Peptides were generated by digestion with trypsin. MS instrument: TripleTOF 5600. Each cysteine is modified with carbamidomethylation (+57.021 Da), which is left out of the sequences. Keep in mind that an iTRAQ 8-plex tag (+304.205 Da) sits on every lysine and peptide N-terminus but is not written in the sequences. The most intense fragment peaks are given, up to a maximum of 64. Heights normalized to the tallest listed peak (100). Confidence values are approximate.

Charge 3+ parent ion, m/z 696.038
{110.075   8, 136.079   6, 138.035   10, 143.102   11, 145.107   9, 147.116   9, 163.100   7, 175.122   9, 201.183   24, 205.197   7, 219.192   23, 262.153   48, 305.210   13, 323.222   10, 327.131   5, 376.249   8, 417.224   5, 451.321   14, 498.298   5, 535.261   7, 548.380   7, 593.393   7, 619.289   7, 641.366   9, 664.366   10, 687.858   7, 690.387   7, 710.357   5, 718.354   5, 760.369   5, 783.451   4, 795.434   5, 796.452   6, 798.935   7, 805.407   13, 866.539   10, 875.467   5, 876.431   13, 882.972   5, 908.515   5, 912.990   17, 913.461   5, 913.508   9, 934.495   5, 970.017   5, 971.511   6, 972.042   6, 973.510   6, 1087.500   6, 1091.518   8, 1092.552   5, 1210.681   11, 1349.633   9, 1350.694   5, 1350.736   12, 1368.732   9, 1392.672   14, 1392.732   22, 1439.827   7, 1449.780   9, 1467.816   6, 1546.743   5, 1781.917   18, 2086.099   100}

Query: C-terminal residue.
Residue: arginine (R).

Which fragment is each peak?
175.122 y1 | 262.153 y2 | 305.210 cleaved tag | 498.298 b3++ | 641.366 b6++ | 798.935 b9++ | 805.407 y7 | 866.539 b2 | 876.431 y8 | 912.990 b11++ | 1091.518 y10 | 1210.681 b5 | 1349.633 y12 | 1350.736 b7-H2O | 1368.732 b7 | 1439.827 a8 | 1449.780 b8-H2O | 1467.816 b8

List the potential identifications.
KEETNASVELN[+0.9840]SR (99%)